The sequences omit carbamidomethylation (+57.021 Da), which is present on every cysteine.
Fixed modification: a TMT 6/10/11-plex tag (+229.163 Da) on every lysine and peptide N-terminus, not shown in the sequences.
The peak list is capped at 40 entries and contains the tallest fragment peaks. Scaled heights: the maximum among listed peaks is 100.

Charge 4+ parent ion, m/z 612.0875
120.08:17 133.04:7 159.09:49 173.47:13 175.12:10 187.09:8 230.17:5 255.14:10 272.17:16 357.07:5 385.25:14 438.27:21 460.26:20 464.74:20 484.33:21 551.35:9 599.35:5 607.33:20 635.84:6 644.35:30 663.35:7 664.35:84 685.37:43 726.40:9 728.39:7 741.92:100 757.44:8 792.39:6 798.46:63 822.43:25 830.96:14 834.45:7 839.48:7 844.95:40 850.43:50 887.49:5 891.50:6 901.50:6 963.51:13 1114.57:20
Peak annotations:
imm F	120.08
imm C(cam)	133.04
imm W	159.09
y1	175.12
cleaved tag	230.17
y2-NH3	255.14
y2	272.17
y3	385.25
b2	460.26
y4	484.33
b3	607.33
y10++	635.84
y5	644.35
b4	664.35
y11++	685.37
y12++	741.92
y6	757.44
y13++	798.46
a5	822.43
b12++	844.95
b5	850.43
y14++	891.50
b13++	901.50
b6	963.51
y9	1114.57
Top hit: TEFGWLLVRPMEICVIPR (99%)
Modifications: only the fixed ones; Elemental formula: C110[13C]4H182N27[15N]O27S2; Error: -2.7 ppm; Explained intensity: 82%; Observed mass: 2444.321 Da

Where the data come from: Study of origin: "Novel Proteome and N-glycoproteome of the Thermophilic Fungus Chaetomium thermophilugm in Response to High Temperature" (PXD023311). This sample is of Thermochaetoides thermophila origin. The digesting enzyme was trypsin. Setup: Q Exactive Plus, HCD.